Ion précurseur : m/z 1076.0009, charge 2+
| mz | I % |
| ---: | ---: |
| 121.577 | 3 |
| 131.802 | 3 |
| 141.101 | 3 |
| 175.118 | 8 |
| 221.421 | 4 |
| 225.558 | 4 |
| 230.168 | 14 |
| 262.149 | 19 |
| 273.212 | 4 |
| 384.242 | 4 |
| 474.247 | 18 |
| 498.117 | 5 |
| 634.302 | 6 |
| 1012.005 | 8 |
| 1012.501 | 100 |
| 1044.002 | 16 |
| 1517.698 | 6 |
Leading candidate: [TMT6plex]-AM[Oxidation]ADPEVQQIM[Oxidation]SDPAMR
Certainty: 60%
Close rivals: none close
Precursor neutral mass: 2149.987 Da
Assignments: 474.247 is y4, 1044.002 is p-64^2, 230.168 is cleaved tag, 175.118 is y1, 1517.698 is y13, 634.302 is b4, 273.212 is a1, 384.242 is b2-64

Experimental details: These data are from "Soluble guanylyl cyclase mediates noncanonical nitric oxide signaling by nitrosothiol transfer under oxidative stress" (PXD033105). The study's record names Mus musculus and Rattus norvegicus. Enzyme used for proteolysis: trypsin. Data were collected on Q Exactive HF.